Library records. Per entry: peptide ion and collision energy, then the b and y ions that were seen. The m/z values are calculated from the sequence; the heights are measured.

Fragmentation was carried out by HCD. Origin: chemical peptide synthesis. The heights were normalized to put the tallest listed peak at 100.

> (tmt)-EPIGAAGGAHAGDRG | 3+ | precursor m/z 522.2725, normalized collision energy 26
m/z 232.140, height 25, annotation y2
m/z 306.646, height 100, annotation y6²⁺
m/z 342.165, height 26, annotation y7²⁺
m/z 359.213, height 44, annotation b1
m/z 370.675, height 43, annotation y8²⁺
m/z 399.186, height 62, annotation y9²⁺
m/z 404.189, height 55, annotation y4
m/z 434.705, height 46, annotation y10²⁺
m/z 456.266, height 18, annotation b2
m/z 470.223, height 10, annotation y11²⁺
m/z 475.226, height 100, annotation y5
m/z 498.734, height 23, annotation y12²⁺
m/z 545.796, height 64, annotation b10²⁺
m/z 569.350, height 18, annotation b3
m/z 581.314, height 48, annotation b11²⁺
m/z 603.802, height 31, annotation y14²⁺
m/z 612.285, height 73, annotation y6
m/z 626.371, height 63, annotation b4
m/z 667.339, height 24, annotation b13²⁺
m/z 683.322, height 15, annotation y7
m/z 697.408, height 79, annotation b5
m/z 740.343, height 26, annotation y8
m/z 768.445, height 24, annotation b6
m/z 797.365, height 52, annotation y9
m/z 825.467, height 15, annotation b7
m/z 868.402, height 16, annotation y10
m/z 882.488, height 21, annotation b8
m/z 953.525, height 48, annotation b9
m/z 996.461, height 8, annotation y12

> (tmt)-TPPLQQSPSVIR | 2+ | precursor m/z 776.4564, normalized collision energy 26
m/z 175.119, height 7, annotation y1
m/z 331.218, height 69, annotation b1
m/z 562.825, height 1, annotation y10²⁺
m/z 571.356, height 2, annotation y5
m/z 611.351, height 100, annotation y11²⁺
m/z 638.407, height 2, annotation b4
m/z 658.388, height 2, annotation y6
m/z 766.466, height 3, annotation b5
m/z 786.447, height 3, annotation y7
m/z 894.525, height 3, annotation b6
m/z 914.505, height 3, annotation y8
m/z 981.557, height 5, annotation b7
m/z 1124.642, height 5, annotation y10
m/z 1221.695, height 66, annotation y11
m/z 1264.710, height 2, annotation b10
m/z 1377.794, height 5, annotation b11

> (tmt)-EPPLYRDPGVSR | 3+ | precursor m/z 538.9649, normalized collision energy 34
m/z 175.119, height 12, annotation y1
m/z 258.150, height 3, annotation y5²⁺
m/z 262.151, height 1, annotation y2
m/z 359.213, height 24, annotation b1
m/z 418.241, height 2, annotation y4
m/z 456.266, height 10, annotation b2
m/z 493.287, height 7, annotation b6²⁺
m/z 515.294, height 87, annotation y5
m/z 550.801, height 100, annotation b7²⁺
m/z 627.838, height 6, annotation b9²⁺
m/z 628.841, height 24, annotation y11²⁺
m/z 630.321, height 3, annotation y6
m/z 666.402, height 10, annotation b4
m/z 677.372, height 7, annotation b10²⁺
m/z 720.888, height 6, annotation b11²⁺
m/z 829.466, height 1, annotation b5

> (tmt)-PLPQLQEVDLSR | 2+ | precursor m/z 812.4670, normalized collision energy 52
m/z 175.119, height 100, annotation y1
m/z 262.151, height 22, annotation y2
m/z 327.223, height 18, annotation b1
m/z 375.235, height 64, annotation y3
m/z 440.307, height 68, annotation b2
m/z 490.262, height 5, annotation y4
m/z 537.360, height 2, annotation b3
m/z 589.330, height 4, annotation y5
m/z 665.418, height 20, annotation b4
m/z 718.373, height 1, annotation y6
m/z 778.502, height 4, annotation b5

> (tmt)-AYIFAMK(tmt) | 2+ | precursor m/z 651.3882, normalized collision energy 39
m/z 301.207, height 84, annotation b1
m/z 376.276, height 80, annotation y1
m/z 464.271, height 100, annotation b2
m/z 507.316, height 36, annotation y2
m/z 577.355, height 68, annotation b3
m/z 578.353, height 63, annotation y3
m/z 724.423, height 51, annotation b4
m/z 725.422, height 79, annotation y4
m/z 795.460, height 43, annotation b5
m/z 838.506, height 30, annotation y5
m/z 926.501, height 9, annotation b6
m/z 1001.569, height 24, annotation y6

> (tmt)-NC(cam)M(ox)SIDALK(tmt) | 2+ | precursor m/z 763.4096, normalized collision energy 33
m/z 344.213, height 32, annotation b1
m/z 376.276, height 63, annotation y1
m/z 489.360, height 19, annotation y2
m/z 504.244, height 20, annotation b2
m/z 560.397, height 100, annotation y3
m/z 651.279, height 5, annotation b3
m/z 675.424, height 26, annotation y4
m/z 738.311, height 5, annotation b4
m/z 788.508, height 11, annotation y5
m/z 851.395, height 5, annotation b5
m/z 875.540, height 17, annotation y6
m/z 966.422, height 25, annotation b6
m/z 1022.575, height 2, annotation y7
m/z 1037.459, height 6, annotation b7
m/z 1150.543, height 7, annotation b8
m/z 1182.606, height 3, annotation y8

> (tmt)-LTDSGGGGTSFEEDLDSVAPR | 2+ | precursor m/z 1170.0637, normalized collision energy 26
m/z 175.119, height 2, annotation y1
m/z 272.172, height 16, annotation y2
m/z 343.209, height 14, annotation y3
m/z 343.254, height 20, annotation b1
m/z 442.277, height 3, annotation y4
m/z 444.302, height 12, annotation b2
m/z 529.309, height 100, annotation y5
m/z 559.329, height 93, annotation b3
m/z 644.336, height 4, annotation y6
m/z 646.361, height 13, annotation b4
m/z 703.382, height 5, annotation b5
m/z 757.420, height 51, annotation y7
m/z 760.404, height 6, annotation b6
m/z 817.425, height 6, annotation b7
m/z 872.447, height 9, annotation y8
m/z 874.447, height 3, annotation b8
m/z 975.494, height 7, annotation b9
m/z 1001.490, height 10, annotation y9
m/z 1062.526, height 6, annotation b10
m/z 1130.532, height 5, annotation y10
m/z 1209.595, height 4, annotation b11
m/z 1277.601, height 3, annotation y11
m/z 1338.637, height 7, annotation b12
m/z 1467.680, height 4, annotation b13
m/z 1582.707, height 11, annotation b14
m/z 1780.798, height 10, annotation y18
m/z 1810.818, height 9, annotation b16
m/z 1996.873, height 2, annotation y20

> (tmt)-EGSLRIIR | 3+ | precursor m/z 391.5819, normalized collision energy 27
m/z 175.119, height 86, annotation y1
m/z 201.147, height 11, annotation y3²⁺
m/z 279.198, height 7, annotation y4²⁺
m/z 288.203, height 45, annotation y2
m/z 335.740, height 15, annotation y5²⁺
m/z 359.213, height 25, annotation b1
m/z 379.256, height 5, annotation y6²⁺
m/z 386.729, height 87, annotation b5²⁺
m/z 401.287, height 94, annotation y3
m/z 407.767, height 100, annotation y7²⁺
m/z 416.234, height 25, annotation b2
m/z 443.271, height 43, annotation b6²⁺
m/z 499.813, height 62, annotation b7²⁺
m/z 503.266, height 81, annotation b3
m/z 616.350, height 10, annotation b4

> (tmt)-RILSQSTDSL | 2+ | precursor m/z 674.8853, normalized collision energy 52
m/z 132.102, height 74, annotation y1
m/z 219.134, height 47, annotation y2
m/z 386.271, height 100, annotation b1
m/z 414.269, height 23, annotation b5²⁺
m/z 457.785, height 9, annotation b6²⁺
m/z 499.355, height 16, annotation b2
m/z 565.822, height 6, annotation b8²⁺
m/z 612.439, height 12, annotation b3
m/z 699.471, height 34, annotation b4
m/z 827.530, height 8, annotation b5

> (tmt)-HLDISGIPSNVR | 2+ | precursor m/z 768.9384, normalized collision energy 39
m/z 175.119, height 49, annotation y1
m/z 274.187, height 6, annotation y2
m/z 367.229, height 81, annotation b1
m/z 388.230, height 5, annotation y3
m/z 426.742, height 7, annotation b6²⁺
m/z 480.313, height 25, annotation b2
m/z 572.315, height 44, annotation y5
m/z 595.340, height 100, annotation b3
m/z 685.399, height 6, annotation y6
m/z 708.424, height 17, annotation b4
m/z 742.421, height 15, annotation y7
m/z 795.456, height 10, annotation b5
m/z 829.453, height 33, annotation y8
m/z 852.478, height 48, annotation b6
m/z 942.537, height 96, annotation y9
m/z 965.562, height 44, annotation b7
m/z 1057.564, height 41, annotation y10
m/z 1170.648, height 50, annotation y11
m/z 1263.689, height 4, annotation b10

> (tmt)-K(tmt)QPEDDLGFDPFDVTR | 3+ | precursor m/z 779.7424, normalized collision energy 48
m/z 175.119, height 73, annotation y1
m/z 276.167, height 14, annotation y2
m/z 294.218, height 17, annotation b1²⁺
m/z 358.247, height 22, annotation b2²⁺
m/z 375.235, height 83, annotation y3
m/z 406.773, height 1, annotation b3²⁺
m/z 471.295, height 8, annotation b4²⁺
m/z 490.262, height 11, annotation y4
m/z 528.808, height 28, annotation b5²⁺
m/z 586.322, height 61, annotation b6²⁺
m/z 587.428, height 23, annotation b1
m/z 637.330, height 6, annotation y5
m/z 642.864, height 4, annotation b7²⁺
m/z 671.374, height 11, annotation b8²⁺
m/z 715.487, height 8, annotation b2
m/z 734.383, height 100, annotation y6
m/z 802.422, height 5, annotation b10²⁺
m/z 849.410, height 1, annotation y7
m/z 996.479, height 2, annotation y8
m/z 1053.500, height 2, annotation y9
m/z 1056.609, height 3, annotation b5
m/z 1166.584, height 2, annotation y10
m/z 1171.636, height 4, annotation b6
m/z 1281.611, height 2, annotation y11